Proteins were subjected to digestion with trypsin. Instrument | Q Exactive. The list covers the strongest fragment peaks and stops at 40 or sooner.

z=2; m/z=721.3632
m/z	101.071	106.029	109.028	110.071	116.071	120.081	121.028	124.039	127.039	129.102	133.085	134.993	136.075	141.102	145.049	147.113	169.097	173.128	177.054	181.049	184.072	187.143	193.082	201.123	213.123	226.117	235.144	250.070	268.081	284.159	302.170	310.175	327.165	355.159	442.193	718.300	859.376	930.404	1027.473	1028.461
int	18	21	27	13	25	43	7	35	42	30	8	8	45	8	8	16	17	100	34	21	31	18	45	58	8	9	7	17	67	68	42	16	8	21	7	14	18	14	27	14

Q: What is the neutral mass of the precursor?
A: The m/z less the proton mass (1.00728), all multiplied by 2, is 1440.712 Da.

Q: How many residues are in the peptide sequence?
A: Residue count: 13.

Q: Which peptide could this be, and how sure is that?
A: TVTLPAGESFEYK
Confidence: 99%
Other possibilities: none

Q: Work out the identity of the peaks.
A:
120.081,imm. F
129.102,y1-H2O
136.075,imm. Y
141.102,internal-PA-CO
147.113,y1
169.097,internal-PA
173.128,a2
201.123,b2
226.117,internal-PAG
284.159,b3-H2O
302.170,b3
310.175,y2
355.159,internal-PAGE
442.193,internal-PAGES
859.376,y7
930.404,y8
1027.473,y9

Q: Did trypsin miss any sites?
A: No.

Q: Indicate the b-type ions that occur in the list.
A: b2 and b3.

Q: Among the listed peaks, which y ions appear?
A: y1, y2, y7, y8 and y9.